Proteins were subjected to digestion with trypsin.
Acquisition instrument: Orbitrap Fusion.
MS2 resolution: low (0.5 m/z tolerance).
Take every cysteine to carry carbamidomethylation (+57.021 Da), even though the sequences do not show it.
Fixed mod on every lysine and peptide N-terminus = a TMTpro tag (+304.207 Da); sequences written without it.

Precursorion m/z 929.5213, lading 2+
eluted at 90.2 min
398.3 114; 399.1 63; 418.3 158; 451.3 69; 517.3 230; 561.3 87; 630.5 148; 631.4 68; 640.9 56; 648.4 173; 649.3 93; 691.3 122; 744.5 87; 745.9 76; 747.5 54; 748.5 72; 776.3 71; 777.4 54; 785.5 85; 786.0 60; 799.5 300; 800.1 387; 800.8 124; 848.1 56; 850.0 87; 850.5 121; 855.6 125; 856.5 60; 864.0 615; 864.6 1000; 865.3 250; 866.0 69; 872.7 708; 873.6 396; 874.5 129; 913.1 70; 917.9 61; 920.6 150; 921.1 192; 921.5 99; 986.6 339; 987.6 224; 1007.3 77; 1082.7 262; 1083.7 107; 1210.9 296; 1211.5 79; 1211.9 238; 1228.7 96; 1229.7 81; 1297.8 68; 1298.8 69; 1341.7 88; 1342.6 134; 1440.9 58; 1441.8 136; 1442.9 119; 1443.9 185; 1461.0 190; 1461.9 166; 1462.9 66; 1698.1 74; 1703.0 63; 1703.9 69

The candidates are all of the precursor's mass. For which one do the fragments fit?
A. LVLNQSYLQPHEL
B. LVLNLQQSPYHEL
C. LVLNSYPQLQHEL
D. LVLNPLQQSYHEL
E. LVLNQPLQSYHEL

The peptide is LVLNQPLQSYHEL (E).

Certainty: 99%
Fragment annotation: 398.3: y3, 561.3: y4, 648.4: y5, 776.3: y6, 986.6: y8, 1228.7: y10, 1341.7: y11, 1440.9: y12, 418.3: b1, 517.3: b2, 630.5: b3, 744.5: b4, 872.7: b5, 1082.7: b7, 1210.9: b8, 1297.8: b9, 1461.0: b10, 799.5: b11^2, 864.0: b12^2, 1211.5: y10-17, 855.6: b5-17, 1443.9: b10-17, 920.6: precursor-18^2, 631.4: b3 13C, 649.3: y5 13C, 856.5: b5-17 13C, 873.6: b5 13C, 987.6: y8 13C, 1083.7: b7 13C, 1229.7: y10 13C, 1298.8: b9 13C, 1461.9: b10 13C